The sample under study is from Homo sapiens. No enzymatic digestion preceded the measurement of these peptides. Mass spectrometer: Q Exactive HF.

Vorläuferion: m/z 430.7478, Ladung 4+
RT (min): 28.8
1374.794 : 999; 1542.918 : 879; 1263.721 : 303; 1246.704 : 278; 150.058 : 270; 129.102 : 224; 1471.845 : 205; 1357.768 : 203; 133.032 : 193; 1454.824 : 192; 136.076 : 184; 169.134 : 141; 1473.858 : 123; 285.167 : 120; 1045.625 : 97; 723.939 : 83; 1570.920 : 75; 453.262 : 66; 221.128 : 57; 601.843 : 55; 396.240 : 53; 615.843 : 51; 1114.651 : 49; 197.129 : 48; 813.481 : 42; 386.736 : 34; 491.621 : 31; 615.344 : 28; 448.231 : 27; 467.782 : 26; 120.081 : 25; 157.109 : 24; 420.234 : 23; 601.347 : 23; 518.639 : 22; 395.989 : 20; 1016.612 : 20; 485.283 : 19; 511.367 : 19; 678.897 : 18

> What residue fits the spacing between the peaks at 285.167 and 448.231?
The separation is 163.064, consistent with tyrosine (Y) at residue mass 163.063.

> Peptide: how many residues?
The peptide is 14 residues long.

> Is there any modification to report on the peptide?
No modifications to list.

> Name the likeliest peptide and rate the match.
RQYSLRIKSNKPVM
Confidence: 0.99

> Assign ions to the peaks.
136.076 = imm. Y, 150.058 = y1, 169.134 = internal-PV-CO, 197.129 = internal-PV, 285.167 = b2, 420.234 = a3, 448.231 = b3, 615.344 = b10-NH3++, 678.897 = b11-H2O++, 1045.625 = b8, 1114.651 = b9-H2O, 1246.704 = b10, 1357.768 = b11-NH3, 1374.794 = b11, 1454.824 = b12-NH3, 1471.845 = b12, 1542.918 = a13, 1570.920 = b13

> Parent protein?
Pleckstrin homology domain-containing family G member 3 (PLEKHG3, A1L390), residues 931 to 944.

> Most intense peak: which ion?
The peak at m/z 1374.794 belongs to b11, i.e. the first 11 residues (RQYSLRIKSNK), charge 1+.